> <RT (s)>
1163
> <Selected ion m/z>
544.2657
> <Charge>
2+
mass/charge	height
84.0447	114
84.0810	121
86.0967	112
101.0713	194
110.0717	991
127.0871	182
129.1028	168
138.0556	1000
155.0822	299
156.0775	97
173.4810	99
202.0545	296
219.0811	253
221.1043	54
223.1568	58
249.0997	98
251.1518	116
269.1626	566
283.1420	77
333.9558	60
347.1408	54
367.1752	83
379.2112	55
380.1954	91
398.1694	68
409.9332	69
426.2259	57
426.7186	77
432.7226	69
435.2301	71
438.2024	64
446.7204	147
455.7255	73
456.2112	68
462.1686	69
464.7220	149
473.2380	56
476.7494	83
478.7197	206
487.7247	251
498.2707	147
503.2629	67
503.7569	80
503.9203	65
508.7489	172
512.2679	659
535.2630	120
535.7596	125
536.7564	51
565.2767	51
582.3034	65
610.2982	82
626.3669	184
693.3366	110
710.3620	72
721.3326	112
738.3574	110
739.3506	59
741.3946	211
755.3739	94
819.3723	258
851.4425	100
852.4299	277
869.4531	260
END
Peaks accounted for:
- imm Q-NH3, 84.0447
- imm K-NH3, 84.0810
- imm L/I, 86.0967
- imm Q, 101.0713
- imm H, 110.0717
- b2-CH4SO, 155.0822
- b2, 219.0811
- y2-H2O, 251.1518
- y2, 269.1626
- b3-CH4SO, 283.1420
- b3, 347.1408
- TQH internal, 367.1752
- y3-H2O, 379.2112
- y3-NH3, 380.1954
- b4-CH4SO, 398.1694
- y7-H2O^2, 426.2259
- y7-NH3^2, 426.7186
- y7^2, 435.2301
- b4, 462.1686
- QDKT internal, 473.2380
- y8-CH4SO^2, 476.7494
- b8^2, 478.7197
- y4, 498.2707
- y8^2, 508.7489
- prec-CH4SO^2, 512.2679
- prec-H2O^2, 535.2630
- prec-NH3^2, 535.7596
- y5, 626.3669
- y6, 741.3946
- b7-CH4SO, 755.3739
- b7, 819.3723
- y7-H2O, 851.4425
- y7-NH3, 852.4299
- y7, 869.4531
Likeliest peptide: AM[Oxidation]QDKTQHL
Confidence in the match: 0.99
Molecular formula: C44H74N14O16S | Matched intensity: 62% | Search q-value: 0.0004 | Precursor neutral mass: 1086.517 Da

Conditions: Material from Homo sapiens was analysed. A protease was not used on the sample before the peptides were measured. Spectra from Orbitrap Fusion, fragmentation method HCD.